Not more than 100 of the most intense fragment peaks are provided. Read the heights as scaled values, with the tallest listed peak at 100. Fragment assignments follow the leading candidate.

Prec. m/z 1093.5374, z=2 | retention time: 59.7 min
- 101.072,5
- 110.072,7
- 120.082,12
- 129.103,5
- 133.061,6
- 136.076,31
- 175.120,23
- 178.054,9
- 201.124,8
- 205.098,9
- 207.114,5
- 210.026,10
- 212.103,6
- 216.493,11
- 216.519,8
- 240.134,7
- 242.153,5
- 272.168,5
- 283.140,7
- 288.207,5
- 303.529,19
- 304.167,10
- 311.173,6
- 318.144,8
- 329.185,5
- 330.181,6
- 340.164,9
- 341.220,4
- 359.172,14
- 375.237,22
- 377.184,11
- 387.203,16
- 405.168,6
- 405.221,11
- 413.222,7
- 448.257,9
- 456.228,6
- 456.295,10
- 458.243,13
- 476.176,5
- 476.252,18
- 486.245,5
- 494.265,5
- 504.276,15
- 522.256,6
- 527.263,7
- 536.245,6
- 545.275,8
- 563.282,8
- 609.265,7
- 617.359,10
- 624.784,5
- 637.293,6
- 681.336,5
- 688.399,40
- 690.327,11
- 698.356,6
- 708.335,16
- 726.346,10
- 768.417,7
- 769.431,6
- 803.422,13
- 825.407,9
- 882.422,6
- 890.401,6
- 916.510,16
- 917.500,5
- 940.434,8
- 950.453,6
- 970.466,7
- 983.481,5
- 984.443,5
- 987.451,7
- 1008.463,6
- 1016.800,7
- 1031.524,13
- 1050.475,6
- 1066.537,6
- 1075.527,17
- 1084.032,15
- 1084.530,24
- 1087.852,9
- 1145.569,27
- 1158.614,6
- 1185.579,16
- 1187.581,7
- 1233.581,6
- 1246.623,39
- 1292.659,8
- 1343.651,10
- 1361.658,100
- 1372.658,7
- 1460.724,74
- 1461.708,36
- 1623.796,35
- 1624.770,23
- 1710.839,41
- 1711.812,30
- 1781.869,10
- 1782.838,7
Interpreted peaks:
- 175.120: y1
- 288.207: y2
- 375.237: y3
- 504.276: y4
- 617.359: y5
- 688.399: y6
- 803.422: y7
- 916.510: y8
- 1031.524: y9
- 1145.569: y10
- 1246.623: y11
- 1361.658: y12
- 681.336: y12^2
- 1460.724: y13
- 1623.796: y14
- 1710.839: y15
- 1781.869: y16
- 205.098: b2
- 304.167: b3
- 405.221: b4
- 476.252: b5
- 563.282: b6
- 726.346: b7
- 825.407: b8
- 940.434: b9
- 1343.651: y12-H2O
- 882.422: y16-H2O^2
- 387.203: b4-H2O
- 458.243: b5-H2O
- 545.275: b6-H2O
- 708.335: b7-H2O
- 448.257: a5
- 698.356: a7
- 1084.530: p-H2O^2
- 201.124: internal-VT
- 120.082: imm. F
- 136.076: imm. Y
Peptide candidates:
1. FGVTASYVDTNDLDALESLR [0.99]
Formula: C95H148N24O35
Theoretical neutral mass: 2185.0539 Da
Error: +2.9 ppm
Explained intensity: 58%
Backbone bonds with an ion: 18 of 19
Protein: PLP-dependent transferase (KB449_06745, A0ABT6TD08)
Protein positions: 112-131

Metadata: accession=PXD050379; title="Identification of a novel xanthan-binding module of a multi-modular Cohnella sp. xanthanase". Sample from Cohnella sp. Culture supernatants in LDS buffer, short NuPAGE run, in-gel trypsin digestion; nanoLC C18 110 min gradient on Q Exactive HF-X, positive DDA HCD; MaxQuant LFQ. Digest: trypsin. Ions fragmented via HCD.